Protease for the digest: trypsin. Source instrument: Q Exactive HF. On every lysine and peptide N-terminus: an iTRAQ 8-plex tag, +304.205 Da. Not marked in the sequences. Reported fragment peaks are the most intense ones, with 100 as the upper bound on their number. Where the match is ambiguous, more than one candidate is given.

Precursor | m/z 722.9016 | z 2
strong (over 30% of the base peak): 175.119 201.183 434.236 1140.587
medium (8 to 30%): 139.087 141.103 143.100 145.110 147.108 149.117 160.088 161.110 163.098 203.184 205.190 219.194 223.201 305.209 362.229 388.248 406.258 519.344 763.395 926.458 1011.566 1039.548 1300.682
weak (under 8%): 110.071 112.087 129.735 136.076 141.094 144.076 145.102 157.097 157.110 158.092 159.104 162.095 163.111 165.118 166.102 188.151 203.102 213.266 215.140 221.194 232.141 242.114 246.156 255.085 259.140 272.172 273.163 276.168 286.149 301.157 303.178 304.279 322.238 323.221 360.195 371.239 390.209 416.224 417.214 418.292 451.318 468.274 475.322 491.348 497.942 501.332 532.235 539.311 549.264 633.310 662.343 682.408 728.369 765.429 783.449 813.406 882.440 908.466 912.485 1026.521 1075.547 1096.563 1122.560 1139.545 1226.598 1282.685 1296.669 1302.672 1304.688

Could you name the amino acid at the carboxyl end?
That is arginine (R).

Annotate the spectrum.
175.119	y(1)
276.168	y(2)
434.236	y(4)
549.264	y(5)
662.343	y(6)
763.395	y(7)
926.458	y(8)
1039.548	y(9)
406.258	b(1)
519.344	b(2)
682.408	b(3)
783.449	b(4)
1011.566	b(6)
157.110	y(1)-H2O
158.092	y(1)-NH3
259.140	y(2)-NH3
416.224	y(4)-H2O
417.214	y(4)-NH3
532.235	y(5)-NH3
501.332	b(2)-H2O
491.348	a(2)
112.087	Imm-R-NH3
136.076	Imm-Y

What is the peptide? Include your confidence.
TIYTIDGTTR
Reliability: 0.99
Other contenders: nothing close

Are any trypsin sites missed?
Zero missed sites.

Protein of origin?
Serine/threonine-protein kinase DCLK2 (A0A3Q1GPN1), residues 102 to 111; the same sequence is also encoded elsewhere (other genes: 2).

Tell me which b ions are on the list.
b1, b2, b3, b4 and b6.

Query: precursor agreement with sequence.
Calc. m/z 722.9011, error +0.7 ppm.